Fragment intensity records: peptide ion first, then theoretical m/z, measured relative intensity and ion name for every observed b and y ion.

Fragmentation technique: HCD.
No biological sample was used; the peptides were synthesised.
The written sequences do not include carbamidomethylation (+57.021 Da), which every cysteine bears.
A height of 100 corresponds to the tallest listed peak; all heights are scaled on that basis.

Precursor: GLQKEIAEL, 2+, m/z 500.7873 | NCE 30
132.102,100 [y(1)]
171.113,26 [b(2)]
261.145,12 [y(2)]
299.171,18 [b(3)]
332.182,7 [y(3)]
335.200,2 [b(6)++]
370.719,5 [b(7)++]
415.735,5 [y(7)++]
427.266,8 [b(4)]
435.240,3 [b(8)++]
445.266,1 [y(4)]
472.277,2 [y(8)++]
556.309,28 [b(5)]
574.308,2 [y(5)]
669.393,51 [b(6)]
702.403,24 [y(6)]
740.430,99 [b(7)]
830.462,27 [y(7)]
869.473,65 [b(8)]

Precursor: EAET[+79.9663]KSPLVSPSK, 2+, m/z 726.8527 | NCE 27
147.113,11 [y(1)]
234.145,7 [y(2)]
330.130,6 [b(3)]
331.198,65 [y(3)]
418.230,100 [y(4)]
517.298,12 [y(5)]
610.284,9 [b(11)++]
662.331,12 [y(12)++]
726.271,10 [b(6)]
814.467,52 [y(8)]
936.407,5 [b(8)]
942.562,18 [y(9)]
1035.476,19 [b(9)]

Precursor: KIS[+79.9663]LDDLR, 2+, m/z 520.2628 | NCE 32
175.119,13 [y(1)]
242.186,45 [b(2)]
288.203,100 [y(2)]
403.230,8 [y(3)]
518.257,8 [y(4)]
631.341,15 [y(5)]
752.323,9 [b(6)]
798.339,8 [y(6)]

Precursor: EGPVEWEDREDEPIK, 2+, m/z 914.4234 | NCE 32
147.113,62 [y(1)]
187.071,8 [b(2)]
260.197,12 [y(2)]
284.124,12 [b(3)]
357.250,100 [y(3)]
383.193,12 [b(4)]
486.292,38 [y(4)]
512.235,12 [b(5)]
601.319,8 [y(5)]
658.810,10 [y(10)++]
671.781,5 [b(11)++]
698.314,5 [b(6)]
723.331,8 [y(11)++]
730.362,2 [y(6)]
736.302,10 [b(12)++]
784.829,10 [b(13)++]
821.391,27 [y(13)++]
827.357,5 [b(7)]
841.371,5 [b(14)++]
849.902,30 [y(14)++]
886.463,25 [y(7)]
1001.490,12 [y(8)]
1098.485,5 [b(9)]
1130.532,18 [y(9)]
1227.528,5 [b(10)]
1316.612,40 [y(10)]
1342.555,55 [b(11)]
1445.654,25 [y(11)]
1471.597,55 [b(12)]
1544.723,2 [y(12)]
1681.734,10 [b(14)]

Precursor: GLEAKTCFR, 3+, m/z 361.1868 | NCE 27
171.113,21 [b(2)]
175.119,10 [y(1)]
322.187,11 [y(2)]
356.184,26 [y(5)++]
391.703,22 [y(6)++]
456.224,18 [y(7)++]
482.218,34 [y(3)]
583.266,100 [y(4)]
711.361,18 [y(5)]
782.398,2 [y(6)]

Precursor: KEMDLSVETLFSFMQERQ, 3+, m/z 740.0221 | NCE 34
147.076,100 [y(1)]
303.178,12 [y(2)]
389.185,10 [b(3)]
432.220,18 [y(3)]
466.723,4 [b(8)++]
517.247,5 [b(9)++]
560.279,28 [y(4)]
617.296,8 [b(5)]
691.319,42 [y(5)]
704.328,14 [b(6)]
764.374,12 [b(13)++]
803.397,17 [b(7)]
838.388,27 [y(6)]
925.420,56 [y(7)]
932.439,11 [b(8)]
1033.487,16 [b(9)]
1072.488,37 [y(8)]
1146.571,13 [b(10)]

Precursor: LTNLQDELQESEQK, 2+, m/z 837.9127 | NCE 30
147.113,31 [y(1)]
215.139,27 [b(2)]
275.171,10 [y(2)]
329.182,77 [b(3)]
442.266,17 [b(4)]
491.246,40 [y(4)]
620.289,40 [y(5)]
748.347,17 [y(6)]
861.431,33 [y(7)]
990.474,31 [y(8)]
1105.501,100 [y(9)]
1233.559,56 [y(10)]
1346.643,17 [y(11)]
1460.686,12 [y(12)]